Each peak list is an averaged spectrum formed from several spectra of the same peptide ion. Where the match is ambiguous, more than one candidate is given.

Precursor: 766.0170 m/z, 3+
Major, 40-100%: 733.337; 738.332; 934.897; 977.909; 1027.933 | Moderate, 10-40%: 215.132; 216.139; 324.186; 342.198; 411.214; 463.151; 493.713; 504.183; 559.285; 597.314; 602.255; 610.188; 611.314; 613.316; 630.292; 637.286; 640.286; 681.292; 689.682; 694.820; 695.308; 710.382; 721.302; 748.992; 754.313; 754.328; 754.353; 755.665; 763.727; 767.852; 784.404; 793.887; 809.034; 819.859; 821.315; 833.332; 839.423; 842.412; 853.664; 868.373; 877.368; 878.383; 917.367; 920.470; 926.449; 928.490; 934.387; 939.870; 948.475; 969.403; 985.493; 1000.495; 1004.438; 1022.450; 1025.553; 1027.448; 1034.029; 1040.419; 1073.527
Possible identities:
1. ELVSNDYSEDAFSEVHEIGR: 0.99
Mods: none
Chemical formula: C98H146N26O38
Backbone bonds with an ion: 13 of 19
Identified fragments:
y17++: 977.909
y13++: 738.332
y18++ iso1: 1027.933
y5: 611.314
y14++: 819.859
b4-H2O: 411.214
y8: 926.449
y17-NH3++: 969.403
y18++: 1027.448
b3: 342.198
b3-H2O: 324.186
a2: 215.132
b6-H2O: 640.286
y6: 710.382
y12++: 694.820
y15++: 877.368
y16++: 934.387
y9: 1073.527
y15-H2O++: 868.373
y11++: 630.292
y7: 839.423

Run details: Source species: Zea mays. The peptide ions were fragmented by CID.